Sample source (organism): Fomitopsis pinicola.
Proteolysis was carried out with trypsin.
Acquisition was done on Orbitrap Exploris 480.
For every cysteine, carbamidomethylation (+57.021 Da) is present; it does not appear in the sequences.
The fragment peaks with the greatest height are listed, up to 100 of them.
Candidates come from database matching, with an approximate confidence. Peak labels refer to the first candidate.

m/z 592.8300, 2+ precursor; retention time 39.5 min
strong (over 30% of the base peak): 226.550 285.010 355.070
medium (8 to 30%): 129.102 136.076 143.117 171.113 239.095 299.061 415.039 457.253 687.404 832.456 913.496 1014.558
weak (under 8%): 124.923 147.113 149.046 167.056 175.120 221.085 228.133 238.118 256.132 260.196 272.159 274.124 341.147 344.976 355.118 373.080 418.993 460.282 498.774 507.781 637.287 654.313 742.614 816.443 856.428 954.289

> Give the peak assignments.
y1 = 147.11 | y2 = 260.20 | y4 = 460.28 | y6 = 687.40 | y7 = 816.44 | y8 = 913.50 | y8²⁺ = 457.25 | y9 = 1014.56 | y9²⁺ = 507.78 | b2 = 171.11 | b3 = 272.16 | y1-H2O = 129.10 | y9-H2O²⁺ = 498.77 | a2 = 143.12 | internal PEN = 341.15

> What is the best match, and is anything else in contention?
1. VATPENIEAIK - 0.99

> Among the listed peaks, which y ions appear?
y1, y2, y4, y6, y7, y8 and y9.

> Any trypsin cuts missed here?
None present.

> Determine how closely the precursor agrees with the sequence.
The calculated m/z comes out at 592.8297, for an error of +0.5 ppm.